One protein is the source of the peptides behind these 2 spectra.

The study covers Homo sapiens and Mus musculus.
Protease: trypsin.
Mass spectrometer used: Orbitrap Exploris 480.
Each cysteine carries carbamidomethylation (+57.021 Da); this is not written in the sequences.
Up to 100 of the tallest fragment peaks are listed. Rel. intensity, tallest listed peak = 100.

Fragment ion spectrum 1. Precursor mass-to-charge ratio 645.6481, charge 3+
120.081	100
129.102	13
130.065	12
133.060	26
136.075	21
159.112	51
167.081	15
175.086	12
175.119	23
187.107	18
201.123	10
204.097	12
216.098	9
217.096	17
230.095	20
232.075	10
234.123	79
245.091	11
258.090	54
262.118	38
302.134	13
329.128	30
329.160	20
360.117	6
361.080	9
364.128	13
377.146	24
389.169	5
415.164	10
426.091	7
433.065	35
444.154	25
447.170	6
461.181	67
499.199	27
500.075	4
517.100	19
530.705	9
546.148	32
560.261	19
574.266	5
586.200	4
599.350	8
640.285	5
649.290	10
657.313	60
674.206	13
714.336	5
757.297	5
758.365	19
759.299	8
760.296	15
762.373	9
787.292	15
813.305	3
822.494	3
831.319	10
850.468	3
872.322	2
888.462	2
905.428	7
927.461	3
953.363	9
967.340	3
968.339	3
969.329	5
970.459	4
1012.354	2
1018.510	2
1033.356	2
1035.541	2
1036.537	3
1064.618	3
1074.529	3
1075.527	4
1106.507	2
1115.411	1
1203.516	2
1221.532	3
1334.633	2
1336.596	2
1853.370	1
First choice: SVSDVLLDNSFTPPCQR
Confidence: high
Next best: -
Interpreted peaks: imm. F 120.081; a2 159.112; y1 175.119; b2 187.107; internal-VSD 302.134; y5++ 329.160; b4 389.169; y4 560.261; y5-NH3 640.285; y5 657.313; y6 758.365; y7 905.428; y9 1106.507; y10-H2O 1203.516; y10 1221.532

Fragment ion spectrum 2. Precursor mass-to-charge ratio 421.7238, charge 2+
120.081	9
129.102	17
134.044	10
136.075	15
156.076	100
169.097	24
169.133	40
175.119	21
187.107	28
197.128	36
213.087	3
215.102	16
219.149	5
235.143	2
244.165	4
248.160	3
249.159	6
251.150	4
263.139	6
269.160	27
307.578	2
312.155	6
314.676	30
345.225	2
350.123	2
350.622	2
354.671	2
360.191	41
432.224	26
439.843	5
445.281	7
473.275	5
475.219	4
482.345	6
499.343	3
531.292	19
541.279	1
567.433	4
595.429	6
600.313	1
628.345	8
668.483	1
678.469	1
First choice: VDPVYIH
Confidence: high
Next best: -
Interpreted peaks: imm. Y 136.075; y1 156.076; internal-PV-CO 169.133; a2 187.107; internal-PV 197.128; internal-DP 213.087; b2 215.102; internal-VY-CO 235.143; y2-H2O 251.150; internal-VY 263.139; y2 269.160; b3 312.155; y5++ 314.676; internal-PVY 360.191; y3 432.224; internal-PVYI 473.275; internal-DPVY 475.219; y4 531.292; y5 628.345

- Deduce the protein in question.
  Acetyl-CoA carboxylase 1 (ACACA, Q13085, Homo sapiens).